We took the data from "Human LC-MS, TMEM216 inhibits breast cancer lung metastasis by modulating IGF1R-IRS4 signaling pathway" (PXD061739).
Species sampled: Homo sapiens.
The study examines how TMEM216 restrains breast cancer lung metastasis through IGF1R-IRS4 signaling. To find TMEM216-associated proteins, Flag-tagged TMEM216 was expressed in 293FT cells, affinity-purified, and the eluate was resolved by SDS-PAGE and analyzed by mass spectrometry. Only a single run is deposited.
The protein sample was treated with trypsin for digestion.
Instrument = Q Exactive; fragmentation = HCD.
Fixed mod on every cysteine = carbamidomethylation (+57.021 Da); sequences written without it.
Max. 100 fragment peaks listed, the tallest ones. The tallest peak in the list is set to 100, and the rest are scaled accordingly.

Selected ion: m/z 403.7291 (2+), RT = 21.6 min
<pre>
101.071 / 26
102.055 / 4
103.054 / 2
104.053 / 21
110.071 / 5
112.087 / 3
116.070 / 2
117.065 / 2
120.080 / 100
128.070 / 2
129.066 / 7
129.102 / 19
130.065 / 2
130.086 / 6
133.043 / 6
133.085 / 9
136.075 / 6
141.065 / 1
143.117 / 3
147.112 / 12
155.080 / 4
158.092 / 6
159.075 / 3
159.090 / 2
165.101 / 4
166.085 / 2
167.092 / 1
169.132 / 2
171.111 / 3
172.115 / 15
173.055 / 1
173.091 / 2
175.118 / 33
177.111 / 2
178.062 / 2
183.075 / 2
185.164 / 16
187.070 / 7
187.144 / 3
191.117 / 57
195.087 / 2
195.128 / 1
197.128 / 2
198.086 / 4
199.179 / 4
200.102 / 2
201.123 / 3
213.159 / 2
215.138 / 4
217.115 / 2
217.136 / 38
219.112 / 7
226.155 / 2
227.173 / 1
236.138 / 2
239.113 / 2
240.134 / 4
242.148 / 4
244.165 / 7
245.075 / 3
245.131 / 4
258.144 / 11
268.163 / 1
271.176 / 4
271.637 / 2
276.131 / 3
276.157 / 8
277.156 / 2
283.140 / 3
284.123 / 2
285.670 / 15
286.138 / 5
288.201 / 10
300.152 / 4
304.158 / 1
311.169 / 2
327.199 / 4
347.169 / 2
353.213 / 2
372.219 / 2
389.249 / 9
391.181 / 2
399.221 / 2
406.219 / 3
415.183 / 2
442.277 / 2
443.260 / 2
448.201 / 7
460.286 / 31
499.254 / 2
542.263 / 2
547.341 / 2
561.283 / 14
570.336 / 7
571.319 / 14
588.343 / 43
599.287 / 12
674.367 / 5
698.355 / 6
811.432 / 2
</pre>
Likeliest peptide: AFQATLR - 95%
Elemental formula: C36H59N11O10
Calculated monoisotopic mass: 805.4446 Da
Cleavages seen: 5 of 6
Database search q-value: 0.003
Taxon: Homo sapiens
Order not shown by the fragments: A1-F2
Ion assignments:
m/z 175.118: y1
m/z 288.201: y2
m/z 389.249: y3
m/z 460.286: y4
m/z 588.343: y5
m/z 219.112: b2
m/z 347.169: b3
m/z 158.092: y1-NH3
m/z 271.176: y2-NH3
m/z 372.219: y3-NH3
m/z 442.277: y4-H2O
m/z 443.260: y4-NH3
m/z 570.336: y5-H2O
m/z 571.319: y5-NH3
m/z 285.670: y5-H2O++
m/z 191.117: a2
m/z 155.080: internal AT-H2O
m/z 173.091: internal AT
m/z 187.144: internal TL-CO
m/z 197.128: internal TL-H2O
m/z 200.102: internal QA
m/z 215.138: internal TL
m/z 276.131: internal FQ
m/z 101.071: Imm-Q
m/z 112.087: Imm-R-NH3
m/z 120.080: Imm-F